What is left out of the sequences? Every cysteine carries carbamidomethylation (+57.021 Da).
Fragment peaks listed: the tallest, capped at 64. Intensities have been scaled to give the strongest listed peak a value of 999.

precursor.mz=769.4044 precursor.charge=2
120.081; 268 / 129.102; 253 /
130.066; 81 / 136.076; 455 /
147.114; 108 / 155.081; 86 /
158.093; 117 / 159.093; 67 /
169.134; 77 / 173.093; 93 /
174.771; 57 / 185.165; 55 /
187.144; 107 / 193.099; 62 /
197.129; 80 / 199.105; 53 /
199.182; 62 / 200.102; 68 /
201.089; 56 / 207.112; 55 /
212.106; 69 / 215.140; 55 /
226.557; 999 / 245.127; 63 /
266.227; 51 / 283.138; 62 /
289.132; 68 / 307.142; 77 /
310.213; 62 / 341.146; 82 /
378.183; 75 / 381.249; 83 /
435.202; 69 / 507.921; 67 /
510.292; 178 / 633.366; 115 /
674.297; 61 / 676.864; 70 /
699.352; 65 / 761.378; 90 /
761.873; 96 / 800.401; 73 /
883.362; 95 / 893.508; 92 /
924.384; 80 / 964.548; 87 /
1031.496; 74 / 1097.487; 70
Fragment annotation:
147.11: y1
633.37: y7
893.51: y9
964.55: y10
676.86: y14^2
283.14: b3
129.10: y1-H2O
158.09: a2
120.08: F immonium
Proposed sequence: NAPGSFALFGASAVTK
Chance of being right: 90%
Mods: none
Molecular formula: C70H108N18O21
Error: +0.4 ppm
Backbone bonds with an ion: 6 of 15
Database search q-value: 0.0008
Source protein: Mitochondrial carrier protein (FOMPIDRAFT_1025127, S8E1H9)
Protein positions: 182-197
Observed mass: 1536.794 Da
Stretches of unproven order: N1-A2, G4-F6, L8-F9, G10-T15

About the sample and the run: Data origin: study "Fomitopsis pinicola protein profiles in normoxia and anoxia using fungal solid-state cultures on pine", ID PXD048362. The biological source of the sample is Fomitopsis pinicola. The digest was prepared with trypsin. Spectra were acquired on Orbitrap Exploris 480.